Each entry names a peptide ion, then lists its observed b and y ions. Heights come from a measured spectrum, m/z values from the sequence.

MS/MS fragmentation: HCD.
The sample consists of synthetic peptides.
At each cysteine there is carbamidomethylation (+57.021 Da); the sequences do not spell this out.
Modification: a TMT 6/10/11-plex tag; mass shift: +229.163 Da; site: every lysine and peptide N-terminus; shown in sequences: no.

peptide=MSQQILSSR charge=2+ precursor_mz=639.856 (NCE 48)
175.119 100 y1
262.151 21 y2
349.183 16 y3
361.211 59 b1
448.243 52 b2
462.267 15 y4
576.301 78 b3
704.360 72 b4
817.444 10 b5
831.468 3 y7
918.500 8 y8
930.528 1 b6
1104.592 4 b8

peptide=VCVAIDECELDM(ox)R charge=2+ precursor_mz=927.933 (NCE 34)
175.119 36 y1
322.154 100 y2
329.239 84 b1
437.181 5 y3
489.269 70 b2
550.265 7 y4
588.338 59 b3
659.375 75 b4
772.459 57 b5
839.339 5 y6
887.486 95 b6
968.381 11 y7
1016.528 30 b7
1083.408 5 y8
1176.559 11 b8
1267.529 2 y10
1305.602 16 b9
1418.686 5 b10
1533.713 30 b11

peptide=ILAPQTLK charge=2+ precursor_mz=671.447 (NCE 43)
343.254 100 b1
376.276 35 y1
456.338 64 b2
489.360 15 y2
527.375 29 b3
590.407 17 y3
718.466 6 y4
752.487 3 b5
815.519 21 y5
886.556 5 y6
999.640 2 y7

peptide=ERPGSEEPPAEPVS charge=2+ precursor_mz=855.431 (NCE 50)
205.118 27 y2
302.171 23 y3
359.213 17 b1
507.756 38 b7^2+
515.314 40 b2
556.283 100 b8^2+
604.809 8 b9^2+
640.328 5 b10^2+
669.388 6 b4
756.420 10 b5
885.463 38 b6
954.441 5 y9
1014.505 25 b7